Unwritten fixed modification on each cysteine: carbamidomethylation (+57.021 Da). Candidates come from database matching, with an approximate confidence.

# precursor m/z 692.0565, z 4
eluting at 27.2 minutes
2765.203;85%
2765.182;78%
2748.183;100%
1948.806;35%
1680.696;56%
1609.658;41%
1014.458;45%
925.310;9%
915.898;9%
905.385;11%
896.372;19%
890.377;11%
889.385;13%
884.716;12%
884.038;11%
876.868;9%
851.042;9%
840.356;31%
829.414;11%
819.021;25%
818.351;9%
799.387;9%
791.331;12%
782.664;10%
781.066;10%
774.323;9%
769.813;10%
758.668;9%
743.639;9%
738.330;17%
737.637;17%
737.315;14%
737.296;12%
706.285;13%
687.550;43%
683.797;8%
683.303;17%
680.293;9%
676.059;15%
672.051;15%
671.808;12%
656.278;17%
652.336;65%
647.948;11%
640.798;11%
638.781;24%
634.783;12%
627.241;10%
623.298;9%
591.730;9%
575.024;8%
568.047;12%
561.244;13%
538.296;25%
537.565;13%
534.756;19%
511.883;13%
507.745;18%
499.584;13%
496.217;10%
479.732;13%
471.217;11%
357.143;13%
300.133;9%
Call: VDVNQGTTDVDSPTAAAAGGTM[Oxidation]NYVTR with a potassium ion in place of a proton (+37.956 Da) (unlocalised) (tentative, 40%)
Neutral mass: 2764.197 Da
Peak identities: 2765.182 is parent, 652.336 is y5, 1680.696 is b17, 1014.458 is y9, 687.550 is parent-H2O^4, 1609.658 is b16, 1948.806 is b21-H2O, 538.296 is y4, 640.798 is y13-H2O^2

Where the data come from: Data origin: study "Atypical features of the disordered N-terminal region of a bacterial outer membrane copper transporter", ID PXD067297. The sample derives from Caulobacter vibrioides NA1000. Sample conditions: strain: NA1000; medium: PYE. Proteins were proteolysed with trypsin. Instrument of acquisition: timsTOF Pro.